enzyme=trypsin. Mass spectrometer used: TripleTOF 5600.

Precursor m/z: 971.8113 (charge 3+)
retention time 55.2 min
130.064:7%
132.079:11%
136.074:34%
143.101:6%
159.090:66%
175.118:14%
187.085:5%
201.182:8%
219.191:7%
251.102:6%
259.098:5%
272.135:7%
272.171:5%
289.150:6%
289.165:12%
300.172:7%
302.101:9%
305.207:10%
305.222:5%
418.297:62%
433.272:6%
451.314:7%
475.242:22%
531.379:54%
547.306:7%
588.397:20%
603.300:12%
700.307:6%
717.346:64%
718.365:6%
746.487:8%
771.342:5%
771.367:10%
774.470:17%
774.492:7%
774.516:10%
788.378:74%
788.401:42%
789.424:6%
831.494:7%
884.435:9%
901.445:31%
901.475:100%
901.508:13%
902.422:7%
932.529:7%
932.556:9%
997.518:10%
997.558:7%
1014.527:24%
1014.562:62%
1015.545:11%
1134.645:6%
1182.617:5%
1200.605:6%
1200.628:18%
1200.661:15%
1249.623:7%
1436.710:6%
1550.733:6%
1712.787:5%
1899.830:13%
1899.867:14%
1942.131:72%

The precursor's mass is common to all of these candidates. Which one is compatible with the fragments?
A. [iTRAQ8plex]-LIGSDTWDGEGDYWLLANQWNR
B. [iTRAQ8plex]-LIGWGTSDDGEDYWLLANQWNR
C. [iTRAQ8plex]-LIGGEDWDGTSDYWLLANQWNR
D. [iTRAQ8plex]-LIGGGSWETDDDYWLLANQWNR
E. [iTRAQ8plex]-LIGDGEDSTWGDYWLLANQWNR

Answer: B, [iTRAQ8plex]-LIGWGTSDDGEDYWLLANQWNR.

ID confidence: very high
Annotation: 901.475 y7, 788.378 y6, 159.090 W immonium, 717.346 y5, 418.297 b1, 1014.562 y8, 531.379 b2, 136.074 Y immonium, 475.242 y3, 588.397 b3, 1200.628 y9, 175.118 y1, 1899.867 b14, 289.165 y2, 603.300 y4, 997.518 y8-NH3, 932.556 b6, 884.435 y7-NH3, 302.101 DGE internal, 746.487 a4, 272.135 y2-NH3, 1249.623 b9, 831.494 b5, 774.492 b4, 300.172 WL internal, 700.307 y5-NH3, 1550.733 b12, 771.342 y6-NH3